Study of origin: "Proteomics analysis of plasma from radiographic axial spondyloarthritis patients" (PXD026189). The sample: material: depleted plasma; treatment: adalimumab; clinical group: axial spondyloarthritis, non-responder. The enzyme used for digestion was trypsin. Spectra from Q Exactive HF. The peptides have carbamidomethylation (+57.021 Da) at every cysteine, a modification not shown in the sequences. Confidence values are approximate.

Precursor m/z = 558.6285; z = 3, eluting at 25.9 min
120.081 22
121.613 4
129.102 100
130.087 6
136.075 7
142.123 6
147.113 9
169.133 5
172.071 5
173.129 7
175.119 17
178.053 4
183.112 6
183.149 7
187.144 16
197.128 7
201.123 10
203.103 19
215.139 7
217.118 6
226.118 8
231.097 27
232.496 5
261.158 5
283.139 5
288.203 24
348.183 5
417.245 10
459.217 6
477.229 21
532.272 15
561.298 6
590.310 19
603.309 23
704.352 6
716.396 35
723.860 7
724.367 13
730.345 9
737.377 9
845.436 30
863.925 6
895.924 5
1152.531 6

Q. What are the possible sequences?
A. KVTEENKELAN[+0.9840]ELR
Estimated probability: 99%
Other possibilities: none close

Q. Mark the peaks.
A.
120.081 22 n/a
121.613 4 n/a
129.102 100 n/a
130.087 6 n/a
136.075 7 n/a
142.123 6 n/a
147.113 9 n/a
169.133 5 n/a
172.071 5 n/a
173.129 7 n/a
175.119 17 y(1)
178.053 4 n/a
183.112 6 n/a
183.149 7 n/a
187.144 16 n/a
197.128 7 n/a
201.123 10 n/a
203.103 19 n/a
215.139 7 n/a
217.118 6 n/a
226.118 8 n/a
231.097 27 n/a
232.496 5 n/a
261.158 5 n/a
283.139 5 n/a
288.203 24 y(2)
348.183 5 n/a
417.245 10 y(3)
459.217 6 n/a
477.229 21 n/a
532.272 15 y(4)
561.298 6 n/a
590.310 19 n/a
603.309 23 y(5)
704.352 6 n/a
716.396 35 y(6)
723.860 7 y(12)++
724.367 13 n/a
730.345 9 n/a
737.377 9 n/a
845.436 30 y(7)
863.925 6 n/a
895.924 5 n/a
1152.531 6 n/a

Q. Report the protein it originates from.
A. Thrombospondin-1 (THBS1, P07996), residues 300 to 313.

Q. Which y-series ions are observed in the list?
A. y1, y2, y3, y4, y5, y6, y7 and y12.